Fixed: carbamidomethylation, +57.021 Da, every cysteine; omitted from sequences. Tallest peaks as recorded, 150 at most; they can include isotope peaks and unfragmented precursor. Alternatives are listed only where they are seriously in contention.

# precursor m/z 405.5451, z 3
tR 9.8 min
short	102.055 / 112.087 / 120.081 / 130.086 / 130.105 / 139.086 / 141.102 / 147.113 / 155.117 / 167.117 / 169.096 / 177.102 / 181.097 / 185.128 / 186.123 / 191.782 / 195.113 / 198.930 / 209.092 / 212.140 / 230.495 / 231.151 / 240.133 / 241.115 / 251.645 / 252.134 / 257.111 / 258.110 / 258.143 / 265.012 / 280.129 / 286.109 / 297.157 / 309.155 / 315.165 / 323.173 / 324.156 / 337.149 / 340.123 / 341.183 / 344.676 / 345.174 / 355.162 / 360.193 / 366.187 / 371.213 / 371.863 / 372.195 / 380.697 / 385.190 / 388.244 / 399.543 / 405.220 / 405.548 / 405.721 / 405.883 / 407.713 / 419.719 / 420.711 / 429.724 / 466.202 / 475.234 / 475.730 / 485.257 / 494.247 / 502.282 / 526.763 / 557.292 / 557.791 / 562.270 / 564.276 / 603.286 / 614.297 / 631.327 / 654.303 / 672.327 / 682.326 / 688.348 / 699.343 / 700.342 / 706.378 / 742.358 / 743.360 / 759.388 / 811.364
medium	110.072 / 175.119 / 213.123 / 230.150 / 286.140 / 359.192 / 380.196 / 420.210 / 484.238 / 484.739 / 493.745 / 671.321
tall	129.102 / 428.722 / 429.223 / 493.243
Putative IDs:
1. TKEPAGENGRR: firm, 99%
PTMs: none | Elemental formula: C48H83N19O18 | Precursor error: -2.4 ppm | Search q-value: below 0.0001 | Source protein: NADPH--cytochrome P450 reductase (Por, P37040) | Position in protein: 496-506 | Order taken from the database: G9-R10
Matched peaks:
| m/z | ion |
|---|---|
| 102.055 | Imm-E |
| 112.087 | Imm-R-NH3 |
| 141.102 | int(PA-CO) |
| 169.096 | int(PA) |
| 175.119 | y1 |
| 212.140 | b2-H2O |
| 213.123 | b2-NH3 |
| 230.150 | b2 |
| 231.151 | b2 13C |
| 240.133 | int(KE-H2O) |
| 251.645 | y4++ |
| 258.110 | int(AGE) |
| 258.143 | int(KE) |
| 341.183 | b3-H2O |
| 344.676 | y6++ |
| 345.174 | y6++ 13C |
| 355.162 | int(EPAG) |
| 359.192 | b3 |
| 360.193 | b3 13C |
| 371.213 | y3-NH3 |
| 371.863 | y10+++ |
| 372.195 | y10+++ 13C |
| 380.196 | y7++ |
| 380.697 | y7++ 13C |
| 388.244 | y3 |
| 399.543 | prec-H2O+++ |
| 405.548 | prec+++ |
| 405.883 | prec+++ 13C |
| 419.719 | y8-H2O++ |
| 420.210 | y8-NH3++ |
| 420.711 | y8-NH3++ 13C |
| 428.722 | y8++ |
| 429.223 | y8++ 13C |
| 429.724 | y8++ 13C2 |
| 484.238 | y9-H2O++ |
| 484.739 | y9-H2O++ 13C |
| 485.257 | y4-NH3 |
| 493.243 | y9++ |
| 493.745 | y9++ 13C |
| 494.247 | y9++ 13C2 |
| 502.282 | y4 |
| 557.292 | y10++ |
| 557.791 | y10++ 13C |
| 614.297 | y5-NH3 |
| 631.327 | y5 |
| 671.321 | y6-NH3 |
| 672.327 | y6-NH3 13C |
| 688.348 | y6 |
| 742.358 | y7-NH3 |
| 743.360 | y7-NH3 13C |
| 759.388 | y7 |

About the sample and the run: organism=Mus musculus. Sample conditions: genotype: wild type; material: lung; extract: integral membrane fraction (carbonate-extracted); time: adult. enzyme=trypsin.